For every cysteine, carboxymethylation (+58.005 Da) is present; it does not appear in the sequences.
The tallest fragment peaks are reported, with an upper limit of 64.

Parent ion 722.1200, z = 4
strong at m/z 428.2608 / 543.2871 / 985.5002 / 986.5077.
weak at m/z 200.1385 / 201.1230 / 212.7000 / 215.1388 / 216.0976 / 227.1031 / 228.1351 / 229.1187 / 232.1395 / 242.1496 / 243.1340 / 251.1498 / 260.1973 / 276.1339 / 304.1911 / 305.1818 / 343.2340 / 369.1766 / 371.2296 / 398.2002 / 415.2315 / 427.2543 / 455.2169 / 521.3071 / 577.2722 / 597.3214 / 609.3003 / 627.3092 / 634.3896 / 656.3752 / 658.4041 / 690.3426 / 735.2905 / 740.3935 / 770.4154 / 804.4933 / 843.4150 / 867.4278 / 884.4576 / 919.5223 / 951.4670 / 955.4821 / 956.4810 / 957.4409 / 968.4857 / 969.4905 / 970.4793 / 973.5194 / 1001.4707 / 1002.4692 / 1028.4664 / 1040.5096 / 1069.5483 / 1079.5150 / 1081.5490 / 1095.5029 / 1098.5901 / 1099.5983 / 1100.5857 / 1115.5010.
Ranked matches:
1. KIEPELDGSAQVTSHDASTN(+0.98)GLINFIK | probable, 85%
PTMs: deamidation on N20
Molecular formula: C125H201N33O45
Cleavages seen: 9 of 26
Precursor neutral mass: 2884.451 Da
Labelled peaks: b9 (969.49), b3 (371.23), y8 (919.52), y4 (521.31), b5 (597.32), y21-H2O^2 (1079.52), y5 (634.39), y7 (804.49), b9-H2O (951.47), a3 (343.23), y2 (260.20), b10 (1040.51)

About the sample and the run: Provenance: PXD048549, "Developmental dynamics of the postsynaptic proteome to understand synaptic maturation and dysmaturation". Organisms in this study: Callithrix jacchus and Mus musculus. Experimental condition: health: normal; time: adult; extract: postsynaptic density fraction. The enzyme used for digestion was trypsin. Spectra were recorded on Q Exactive HF-X using HCD fragmentation.